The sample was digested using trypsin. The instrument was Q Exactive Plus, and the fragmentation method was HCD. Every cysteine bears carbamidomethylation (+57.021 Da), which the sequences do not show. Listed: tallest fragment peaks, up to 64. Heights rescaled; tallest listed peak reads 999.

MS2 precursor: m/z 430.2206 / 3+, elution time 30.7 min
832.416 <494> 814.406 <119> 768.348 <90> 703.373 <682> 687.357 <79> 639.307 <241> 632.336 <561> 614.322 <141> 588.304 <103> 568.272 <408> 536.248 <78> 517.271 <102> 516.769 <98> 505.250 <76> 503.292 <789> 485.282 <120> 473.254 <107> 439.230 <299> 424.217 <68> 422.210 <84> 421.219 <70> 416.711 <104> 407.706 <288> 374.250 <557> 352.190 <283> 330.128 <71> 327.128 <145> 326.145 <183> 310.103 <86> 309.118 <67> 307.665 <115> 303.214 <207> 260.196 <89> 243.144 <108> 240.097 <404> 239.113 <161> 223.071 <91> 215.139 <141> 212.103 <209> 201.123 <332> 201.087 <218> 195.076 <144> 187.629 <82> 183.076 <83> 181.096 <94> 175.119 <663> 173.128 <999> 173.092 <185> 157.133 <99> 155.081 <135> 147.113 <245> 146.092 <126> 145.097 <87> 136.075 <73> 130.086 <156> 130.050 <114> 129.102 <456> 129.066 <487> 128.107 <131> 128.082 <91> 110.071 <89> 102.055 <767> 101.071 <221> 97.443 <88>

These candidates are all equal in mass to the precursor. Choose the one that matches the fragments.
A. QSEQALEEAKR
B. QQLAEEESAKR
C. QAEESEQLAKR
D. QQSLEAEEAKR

D fits best.

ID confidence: 99%
Fragment annotation: 173.13 (internal SL-28) | 503.29 (y4) | 102.06 (imm. E) | 703.37 (y6) | 175.12 (y1) | 632.34 (y5) | 374.25 (y3) | 832.42 (y7) | 568.27 (b5-18) | 240.10 (b2-17) | 201.12 (internal SL) | 439.23 (b4-18) | 407.71 (y7-18^2) | 352.19 (y6^2) | 639.31 (b6-18) | 101.07 (a1) | 201.09 (internal EA) | 303.21 (y2) | 173.09 (internal EA-28) | 326.15 (b3-18) | 239.11 (b2-18) | 327.13 (b3-17) | 614.32 (y5-18) | 485.28 (y4-18) | 814.41 (y7-18) | 307.67 (y5-18^2) | 243.14 (y4-18^2) | 473.25 (y8^2) | 416.71 (y7^2) | 517.27 (y9^2 13C) | 516.77 (y9^2) | 768.35 (b7-18) | 183.08 (internal EA-18) | 187.63 (y3^2) | 330.13 (internal EAE) | 424.22 (prec-18^3)